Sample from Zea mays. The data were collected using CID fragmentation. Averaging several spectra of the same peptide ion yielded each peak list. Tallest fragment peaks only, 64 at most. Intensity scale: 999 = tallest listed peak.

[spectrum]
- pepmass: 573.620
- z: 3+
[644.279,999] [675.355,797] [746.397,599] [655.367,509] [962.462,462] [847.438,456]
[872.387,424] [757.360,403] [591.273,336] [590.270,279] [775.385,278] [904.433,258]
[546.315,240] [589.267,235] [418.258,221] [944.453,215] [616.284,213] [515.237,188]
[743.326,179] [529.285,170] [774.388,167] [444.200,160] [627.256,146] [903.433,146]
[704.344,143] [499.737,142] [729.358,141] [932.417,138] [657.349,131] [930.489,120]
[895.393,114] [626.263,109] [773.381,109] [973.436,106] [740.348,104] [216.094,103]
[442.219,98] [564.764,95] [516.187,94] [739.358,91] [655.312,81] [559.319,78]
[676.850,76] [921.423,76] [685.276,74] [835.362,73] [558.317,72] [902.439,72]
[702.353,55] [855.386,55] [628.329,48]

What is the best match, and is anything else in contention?
KAEDAEIDTAEQSAIK 99%

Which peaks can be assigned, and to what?
418.258: y4
546.315: y5 +Q
675.355: y6 +E
746.397: y7 +A
847.438: y8 +T
962.462: y9 +D
444.200: b4
515.237: b5 +A
644.279: b6 +E
757.360: b7 +I
872.387: b8 +D
973.436: b9 +T
529.285: y5-17
657.349: y6-18
944.453: y9-18
626.263: b6-18
627.256: b6-17
616.284: a6
729.358: a7
216.094: QS internal

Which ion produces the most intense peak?
At m/z 644.279: b6, corresponding to the first 6 residues (KAEDAE), charge 1+.

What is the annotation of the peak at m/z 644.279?
m/z 644.279, ion b6, the first 6 residues (KAEDAE), charge 1+.

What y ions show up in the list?
y4, y5, y6, y7, y8 and y9.

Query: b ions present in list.
b4, b5, b6, b7, b8 and b9.